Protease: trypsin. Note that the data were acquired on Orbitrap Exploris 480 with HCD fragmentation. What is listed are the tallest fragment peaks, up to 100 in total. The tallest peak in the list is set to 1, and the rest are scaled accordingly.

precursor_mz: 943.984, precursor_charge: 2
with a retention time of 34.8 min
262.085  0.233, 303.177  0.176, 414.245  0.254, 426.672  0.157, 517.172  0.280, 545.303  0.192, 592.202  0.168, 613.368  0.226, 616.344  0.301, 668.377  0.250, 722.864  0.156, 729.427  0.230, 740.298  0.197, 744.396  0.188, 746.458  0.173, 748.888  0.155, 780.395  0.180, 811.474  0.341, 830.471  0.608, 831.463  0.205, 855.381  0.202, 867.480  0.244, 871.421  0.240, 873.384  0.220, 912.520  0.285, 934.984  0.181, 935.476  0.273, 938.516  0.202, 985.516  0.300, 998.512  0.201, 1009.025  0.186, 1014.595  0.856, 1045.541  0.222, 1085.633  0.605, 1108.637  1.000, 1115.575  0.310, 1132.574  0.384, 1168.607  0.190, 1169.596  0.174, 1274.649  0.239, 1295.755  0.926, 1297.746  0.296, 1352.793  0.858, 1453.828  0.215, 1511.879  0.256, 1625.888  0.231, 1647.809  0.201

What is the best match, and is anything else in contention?
1. C[Carbamidomethyl]TDGTGPLAALTLAELQR [confident, 99%]

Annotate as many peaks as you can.
303.177 y2, 545.303 y4, 616.344 y5, 729.427 y6, 830.471 y7, 1014.595 y9, 1085.633 y10, 1295.755 y12, 1352.793 y13, 1453.828 y14, 1625.888 y16, 262.085 b2, 592.202 b6, 873.384 b9, 668.377 y13-NH3++, 517.172 b5-H2O, 934.984 precursor-H2O++, 935.476 precursor-NH3++

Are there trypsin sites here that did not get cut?
It has none.

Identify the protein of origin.
Glycerophosphodiester phosphodiesterase (BHS09_12450, A0AAE6FYR9), residues 70 to 87; number of other genes with the same peptide: 1.

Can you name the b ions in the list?
b2, b6 and b9.

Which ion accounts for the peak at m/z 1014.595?
The m/z 1014.595 peak is y9, meaning the last 9 residues (ALTLAELQR), charge 1+.